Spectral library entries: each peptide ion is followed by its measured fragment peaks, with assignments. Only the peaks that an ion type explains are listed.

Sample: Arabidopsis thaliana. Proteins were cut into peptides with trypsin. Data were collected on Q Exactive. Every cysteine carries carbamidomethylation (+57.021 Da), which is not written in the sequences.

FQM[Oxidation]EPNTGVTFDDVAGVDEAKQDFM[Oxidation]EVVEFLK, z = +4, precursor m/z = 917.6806
401.169 4 internal DDVA
407.267 7 y_3
423.172 11 b_3
479.176 13 internal TFDD
552.214 19 b_4
635.372 7 y_5
734.446 5 y_6
763.308 11 b_6
764.890 8 y_12^2
800.408 8 y_13^2
846.356 5 b_7-H2O
857.379 3 b_8-CH4SO
864.369 10 b_7
864.935 3 y_14^2
904.359 6 b_8-NH3
921.386 23 b_8
922.437 34 y_15^2
968.493 12 y_17-CH4SO^2
971.983 9 y_16^2
1000.491 95 y_17^2
1020.452 37 b_9
1036.011 100 y_18^2
1085.540 19 y_19^2
1103.497 16 b_10-H2O
1121.500 14 b_10
1157.592 10 y_9
1200.567 65 y_21^2
1208.620 5 y_10-CH4SO
1272.623 16 y_10
1274.091 41 y_22^2
1292.623 9 y_23-CH4SO^2
1324.630 58 y_23^2
1336.683 14 y_11-CH4SO
1400.682 24 y_11
1464.786 7 y_12-CH4SO
1498.619 24 b_13
Reliability: 0.99